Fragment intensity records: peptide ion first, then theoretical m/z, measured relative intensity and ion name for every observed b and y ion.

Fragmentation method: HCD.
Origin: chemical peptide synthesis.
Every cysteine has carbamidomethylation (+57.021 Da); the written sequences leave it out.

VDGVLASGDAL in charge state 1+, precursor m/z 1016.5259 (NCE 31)
```
(203.139, 5) (y2)
(215.103, 9) (b2)
(272.124, 100) (b3)
(371.193, 45) (b4)
(462.219, 11) (y5)
(484.277, 16) (b5)
(533.257, 17) (y6)
(555.314, 18) (b6)
(646.341, 17) (y7)
(814.394, 13) (b9)
(885.431, 9) (b10)
```

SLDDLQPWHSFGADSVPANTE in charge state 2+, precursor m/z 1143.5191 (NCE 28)
```
(201.123, 2) (b2)
(249.108, 3) (y2)
(316.150, 2) (b3)
(363.151, 6) (y3)
(431.177, 3) (b4)
(434.188, 2) (y4)
(531.241, 100) (y5)
(544.261, 3) (b5)
(630.309, 3) (y6)
(672.320, 3) (b6)
(955.452, 1) (b8)
(1092.511, 5) (b9)
(1179.543, 3) (b10)
(1326.611, 3) (b11)
(1331.586, 1) (y13)
(1383.633, 1) (b12)
(1454.670, 3) (b13)
(1569.697, 4) (b14)
(1614.718, 4) (y15)
(1656.729, 6) (b15)
(1755.797, 20) (b16)
```

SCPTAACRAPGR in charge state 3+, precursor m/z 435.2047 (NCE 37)
```
(175.119, 13) (y1)
(232.140, 1) (y2)
(248.070, 11) (b2)
(329.193, 10) (y3)
(358.685, 2) (y6^2)
(394.203, 5) (y7^2)
(400.230, 11) (y4)
(429.722, 15) (y8^2)
(480.246, 35) (y9^2)
(528.772, 100) (y10^2)
```

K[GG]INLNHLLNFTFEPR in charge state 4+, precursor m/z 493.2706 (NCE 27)
```
(175.119, 5) (y1)
(272.172, 30) (y2)
(274.645, 5) (y4^2)
(356.229, 3) (b2)
(401.214, 19) (y3)
(417.733, 6) (b6^2)
(474.275, 5) (b7^2)
(474.933, 4) (b11^3)
(530.817, 15) (b8^2)
(548.283, 100) (y4)
(587.838, 55) (b9^2)
(649.330, 15) (y5)
(661.372, 32) (b10^2)
(711.896, 4) (b11^2)
(1060.626, 3) (b8)
```

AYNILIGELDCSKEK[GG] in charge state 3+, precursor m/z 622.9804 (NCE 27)
```
(235.108, 43) (b2)
(261.156, 47) (y1)
(349.151, 96) (b3)
(383.182, 11) (y5^2)
(462.235, 53) (b4)
(497.237, 20) (y7^2)
(518.293, 16) (y3)
(561.758, 18) (y8^2)
(575.319, 43) (b5)
(590.269, 65) (y9^2)
(605.325, 43) (y4)
(646.811, 90) (y10^2)
(688.403, 24) (b6)
(703.353, 100) (y11^2)
(759.895, 32) (y12^2)
(765.356, 57) (y5)
(816.917, 53) (y13^2)
(880.383, 77) (y6)
(898.448, 13) (y14^2)
(993.467, 48) (y7)
(1122.510, 13) (y8)
(1179.531, 86) (y9)
(1292.615, 23) (y10)
```

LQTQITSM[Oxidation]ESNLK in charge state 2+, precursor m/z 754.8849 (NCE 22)
```
(147.113, 11) (y1)
(242.150, 95) (b2)
(260.197, 11) (y2)
(343.198, 32) (b3)
(374.240, 5) (y3)
(461.272, 11) (y4)
(471.256, 26) (b4)
(584.340, 37) (b5)
(590.314, 11) (y5)
(634.314, 47) (y11^2)
(685.388, 11) (b6)
(698.343, 16) (y12^2)
(737.350, 37) (y6)
(824.382, 32) (y7)
(925.430, 100) (y8)
(1038.514, 47) (y9)
(1166.572, 26) (y10)
(1249.573, 5) (b11)
(1267.620, 95) (y11)
(1362.657, 5) (b12)
```

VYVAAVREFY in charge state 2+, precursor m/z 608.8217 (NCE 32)
```
(182.081, 8) (y1)
(263.139, 66) (b2)
(329.150, 2) (y2)
(362.207, 10) (b3)
(433.245, 3) (b4)
(504.282, 2) (b5)
(614.293, 9) (y4)
(713.362, 19) (y5)
(759.451, 2) (b7)
(784.399, 41) (y6)
(855.436, 100) (y7)
(888.494, 5) (b8)
(954.504, 96) (y8)
(1035.562, 3) (b9)
(1117.568, 12) (y9)
```

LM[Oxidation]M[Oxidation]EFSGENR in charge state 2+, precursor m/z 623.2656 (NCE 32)
```
(175.119, 12) (y1)
(261.127, 52) (b2)
(289.162, 27) (y2)
(408.162, 13) (b3)
(418.204, 4) (y3)
(475.226, 34) (y4)
(493.206, 14) (y8^2)
(537.205, 10) (b4)
(562.258, 75) (y5)
(566.724, 56) (y9^2)
(684.273, 3) (b5)
(709.326, 80) (y6)
(838.369, 66) (y7)
(985.404, 100) (y8)
(1132.440, 3) (y9)
```

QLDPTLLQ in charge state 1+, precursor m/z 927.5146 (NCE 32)
```
(147.076, 46) (y1)
(242.150, 47) (b2)
(260.160, 42) (y2)
(357.177, 64) (b3)
(373.245, 18) (y3)
(555.277, 44) (b5)
(571.345, 100) (y5)
(668.361, 68) (b6)
(781.445, 45) (b7)
```

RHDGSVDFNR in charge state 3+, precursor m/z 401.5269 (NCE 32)
```
(147.587, 13) (b2^2)
(175.119, 29) (y1)
(205.101, 28) (b3^2)
(218.619, 3) (y3^2)
(233.611, 39) (b4^2)
(277.128, 20) (b5^2)
(289.162, 16) (y2)
(294.167, 13) (b2)
(384.175, 5) (b7^2)
(409.194, 17) (b3)
(436.230, 62) (y3)
(466.216, 18) (b4)
(551.257, 100) (y4)
(553.248, 52) (b5)
(650.326, 14) (y5)
(652.316, 4) (b6)
(737.358, 5) (y6)
(767.343, 6) (b7)
(794.379, 5) (y7)
```

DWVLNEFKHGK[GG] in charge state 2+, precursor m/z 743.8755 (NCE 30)
```
(261.156, 8) (y1)
(302.114, 100) (b2)
(318.177, 17) (y2)
(401.182, 49) (b3)
(455.236, 32) (y3)
(487.246, 8) (y7^2)
(514.266, 7) (b4)
(543.788, 19) (y8^2)
(583.331, 12) (y4)
(593.322, 27) (y9^2)
(613.801, 1) (b10^2)
(628.309, 2) (b5)
(686.362, 12) (y10^2)
(730.399, 18) (y5)
(757.352, 5) (b6)
(859.442, 19) (y6)
(973.485, 55) (y7)
(1086.569, 59) (y8)
(1185.637, 17) (y9)
(1226.595, 2) (b10)
```

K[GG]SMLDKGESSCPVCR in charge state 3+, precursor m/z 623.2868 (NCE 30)
```
(175.119, 7) (y1)
(266.139, 17) (y4^2)
(330.177, 10) (b2)
(335.150, 7) (y2)
(346.154, 8) (y5^2)
(389.670, 2) (y6^2)
(433.186, 2) (y7^2)
(434.218, 6) (y3)
(437.726, 2) (b7^2)
(461.218, 8) (b3)
(502.247, 9) (b8^2)
(531.271, 100) (y4)
(545.763, 6) (b9^2)
(574.302, 6) (b4)
(589.280, 5) (b10^2)
(590.266, 16) (y10^2)
(647.779, 21) (y11^2)
(669.295, 7) (b11^2)
(689.329, 8) (b5)
(691.301, 26) (y5)
(704.321, 27) (y12^2)
(769.842, 70) (y13^2)
(778.333, 26) (y6)
(813.358, 77) (y14^2)
(817.424, 4) (b6)
(847.371, 3) (b14^2)
(865.365, 33) (y7)
(874.445, 2) (b7)
(994.408, 7) (y8)
(1003.488, 5) (b8)
(1051.430, 24) (y9)
(1090.520, 2) (b9)
(1177.552, 3) (b10)
(1179.525, 2) (y10)
(1294.551, 3) (y11)
```